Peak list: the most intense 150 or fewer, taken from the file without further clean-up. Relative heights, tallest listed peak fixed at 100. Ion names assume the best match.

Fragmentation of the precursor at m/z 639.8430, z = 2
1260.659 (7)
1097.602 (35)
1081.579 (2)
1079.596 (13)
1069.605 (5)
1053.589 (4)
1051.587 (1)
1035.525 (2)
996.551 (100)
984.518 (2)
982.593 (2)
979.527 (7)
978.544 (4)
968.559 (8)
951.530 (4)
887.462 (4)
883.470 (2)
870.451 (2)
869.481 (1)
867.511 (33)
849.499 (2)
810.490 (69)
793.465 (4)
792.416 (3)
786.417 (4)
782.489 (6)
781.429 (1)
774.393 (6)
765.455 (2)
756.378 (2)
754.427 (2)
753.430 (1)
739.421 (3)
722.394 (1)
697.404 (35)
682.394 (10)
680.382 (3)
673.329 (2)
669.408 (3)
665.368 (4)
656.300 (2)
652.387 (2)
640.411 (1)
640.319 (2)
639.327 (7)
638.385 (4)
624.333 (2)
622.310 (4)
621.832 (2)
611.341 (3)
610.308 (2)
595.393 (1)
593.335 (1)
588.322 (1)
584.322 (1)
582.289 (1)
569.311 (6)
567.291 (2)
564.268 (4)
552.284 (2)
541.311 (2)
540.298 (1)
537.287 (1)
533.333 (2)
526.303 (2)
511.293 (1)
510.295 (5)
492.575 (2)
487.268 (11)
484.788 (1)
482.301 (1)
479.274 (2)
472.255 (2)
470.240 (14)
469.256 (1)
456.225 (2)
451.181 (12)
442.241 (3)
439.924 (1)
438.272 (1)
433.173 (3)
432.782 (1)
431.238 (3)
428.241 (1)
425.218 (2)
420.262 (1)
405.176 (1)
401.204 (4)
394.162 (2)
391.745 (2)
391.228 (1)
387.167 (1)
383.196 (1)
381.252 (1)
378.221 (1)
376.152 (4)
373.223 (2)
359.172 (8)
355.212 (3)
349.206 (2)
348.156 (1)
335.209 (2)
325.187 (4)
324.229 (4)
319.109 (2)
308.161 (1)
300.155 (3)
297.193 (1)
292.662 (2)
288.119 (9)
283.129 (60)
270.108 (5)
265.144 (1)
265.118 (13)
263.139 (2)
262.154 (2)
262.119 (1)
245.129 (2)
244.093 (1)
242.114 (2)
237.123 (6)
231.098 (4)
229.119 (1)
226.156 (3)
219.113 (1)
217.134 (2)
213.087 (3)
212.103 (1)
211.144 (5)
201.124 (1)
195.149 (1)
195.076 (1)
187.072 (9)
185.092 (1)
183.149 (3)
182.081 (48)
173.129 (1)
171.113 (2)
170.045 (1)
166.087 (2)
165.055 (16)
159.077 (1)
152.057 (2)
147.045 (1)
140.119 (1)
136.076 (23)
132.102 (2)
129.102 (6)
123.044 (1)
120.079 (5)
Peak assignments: 120.079: Imm-F | 136.076: Imm-Y | 159.077: internal GE-CO | 171.113: internal LG | 182.081: y(1) | 183.149: internal PL-CO | 187.072: internal GE | 211.144: internal PL | 212.103: internal NP | 213.087: internal ET-H2O | 217.134: internal PF-CO | 226.156: b(2) | 231.098: internal ET | 245.129: internal PF | 262.119: internal FN | 265.118: y(2)-H2O | 270.108: internal GET-H2O | 283.129: y(2) | 288.119: internal GET | 292.662: b(5)++ | 300.155: internal LGE | 324.229: internal PLL | 325.187: internal NPL | 349.206: b(6)++ | 355.212: b(3)-H2O | 359.172: internal PFN | 373.223: b(3) | 381.252: internal PLLG | 394.162: y(3)-H2O | 401.204: internal LGET | 438.272: internal NPLL | 451.181: y(4)-H2O | 456.225: internal PFNP | 469.256: b(4)-H2O | 470.240: b(4)-NH3 | 472.255: internal FNPL | 487.268: b(4) | 510.295: internal PLLGE | 540.298: b(10)-H2O++ | 564.268: y(5)-H2O | 567.291: b(5)-NH3 | 569.311: internal PFNPL | 584.322: b(5) | 611.341: internal PLLGET | 669.408: a(6) | 680.382: b(6)-NH3 | 682.394: internal PFNPLL | 697.404: b(6) | 782.489: a(7) | 792.416: y(7) | 793.465: b(7)-NH3 | 810.490: b(7) | 849.499: b(8)-H2O | 867.511: b(8) | 968.559: a(9) | 978.544: b(9)-H2O | 979.527: b(9)-NH3 | 996.551: b(9) | 1035.525: y(9)-H2O | 1069.605: a(10) | 1079.596: b(10)-H2O | 1097.602: b(10)
Likeliest peptide: KPFNPLLGETY (secure, 99%)
Molecular formula: C61H91N13O17; Precursor mass error: +4.6 ppm; Explained intensity: 77%; Bonds covered: 9 of 10; Precursor neutral mass: 1277.671 Da

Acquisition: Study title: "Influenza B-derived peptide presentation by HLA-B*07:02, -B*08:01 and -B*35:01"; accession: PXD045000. Sample organism: Homo sapiens. Experimental condition: strain: C1R.B*35:01; material: B-lymphoblastoid cells; genotype: transfected with HLA-B*35:01; treatment: uninfected; extract: HLA class I peptides immunopurified with W6/32 antibody; fraction: pool 5. Digestion enzyme: none used. Acquisition instrument: Q Exactive.